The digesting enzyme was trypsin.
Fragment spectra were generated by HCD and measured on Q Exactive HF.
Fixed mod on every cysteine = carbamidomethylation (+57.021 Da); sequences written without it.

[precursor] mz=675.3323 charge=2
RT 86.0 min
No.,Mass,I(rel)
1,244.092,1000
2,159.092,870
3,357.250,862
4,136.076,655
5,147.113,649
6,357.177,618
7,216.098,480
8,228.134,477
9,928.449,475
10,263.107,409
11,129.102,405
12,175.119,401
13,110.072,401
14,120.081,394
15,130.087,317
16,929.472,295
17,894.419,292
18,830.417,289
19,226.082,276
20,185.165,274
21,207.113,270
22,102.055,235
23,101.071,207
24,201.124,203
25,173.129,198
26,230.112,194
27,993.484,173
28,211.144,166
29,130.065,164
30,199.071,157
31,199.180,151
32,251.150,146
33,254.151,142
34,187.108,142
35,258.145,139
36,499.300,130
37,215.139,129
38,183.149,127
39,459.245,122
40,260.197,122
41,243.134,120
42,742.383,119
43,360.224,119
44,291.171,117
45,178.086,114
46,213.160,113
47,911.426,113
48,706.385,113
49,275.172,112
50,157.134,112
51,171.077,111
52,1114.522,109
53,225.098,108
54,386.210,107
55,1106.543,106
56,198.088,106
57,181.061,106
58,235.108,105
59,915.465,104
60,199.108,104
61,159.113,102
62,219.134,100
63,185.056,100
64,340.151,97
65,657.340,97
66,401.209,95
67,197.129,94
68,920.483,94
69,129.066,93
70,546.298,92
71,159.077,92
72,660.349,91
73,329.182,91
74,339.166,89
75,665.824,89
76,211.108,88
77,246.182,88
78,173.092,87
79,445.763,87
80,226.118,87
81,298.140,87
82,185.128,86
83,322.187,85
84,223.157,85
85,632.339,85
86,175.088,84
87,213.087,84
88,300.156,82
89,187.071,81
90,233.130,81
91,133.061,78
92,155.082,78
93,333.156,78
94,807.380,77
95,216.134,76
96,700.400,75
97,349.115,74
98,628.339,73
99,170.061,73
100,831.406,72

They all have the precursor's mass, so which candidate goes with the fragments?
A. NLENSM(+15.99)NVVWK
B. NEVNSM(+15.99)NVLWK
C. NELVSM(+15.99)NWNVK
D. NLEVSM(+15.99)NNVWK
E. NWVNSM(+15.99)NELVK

Best fit: C

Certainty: near certain
Peak labels:
102.055	imm. E
129.102	y1-H2O
130.087	y1-NH3
147.113	y1
159.092	imm. W
216.098	a2
226.082	b2-H2O
244.092	b2
246.182	y2
329.182	a3
339.166	b3-H2O
340.151	b3-NH3
349.115	int SM(+15.99)N
357.177	b3
360.224	y3
546.298	y4
660.349	y5
807.380	y6
830.417	y7-CH4SO
894.419	y7
993.484	y8